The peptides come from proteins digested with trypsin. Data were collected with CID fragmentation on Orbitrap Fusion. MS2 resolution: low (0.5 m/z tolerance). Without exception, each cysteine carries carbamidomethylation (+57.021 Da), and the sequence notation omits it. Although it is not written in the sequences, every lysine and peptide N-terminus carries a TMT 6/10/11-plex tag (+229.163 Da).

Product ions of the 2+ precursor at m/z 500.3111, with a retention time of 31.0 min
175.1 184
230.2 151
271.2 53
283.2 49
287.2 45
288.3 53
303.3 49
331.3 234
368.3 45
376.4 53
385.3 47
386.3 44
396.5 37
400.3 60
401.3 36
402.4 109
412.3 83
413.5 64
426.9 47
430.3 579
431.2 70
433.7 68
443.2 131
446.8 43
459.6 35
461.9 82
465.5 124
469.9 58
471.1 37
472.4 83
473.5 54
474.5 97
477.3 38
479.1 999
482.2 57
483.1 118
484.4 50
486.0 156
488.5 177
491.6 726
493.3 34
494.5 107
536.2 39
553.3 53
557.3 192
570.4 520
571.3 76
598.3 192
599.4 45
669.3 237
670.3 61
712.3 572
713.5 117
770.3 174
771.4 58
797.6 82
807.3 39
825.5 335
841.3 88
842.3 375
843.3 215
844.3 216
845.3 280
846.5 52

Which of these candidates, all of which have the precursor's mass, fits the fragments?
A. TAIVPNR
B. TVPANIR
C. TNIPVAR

Pick B, TVPANIR. Matched b and y ions by option: 7 for A, 11 for B and 4 for C.

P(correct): 0.99
Ions assigned:
175.1  y1
271.2  y2-NH3
288.3  y2
303.3  a1
331.3  b1
385.3  y3-NH3
402.4  a2 or y3
412.3  b2-H2O
430.3  b2
431.2  b2 iso1
491.6  p-H2O++
553.3  y5-NH3
570.4  y5
571.3  y5 iso1
598.3  b4
599.4  b4 iso1
669.3  y6
670.3  y6 iso1
712.3  b5
713.5  b5 iso1
825.5  b6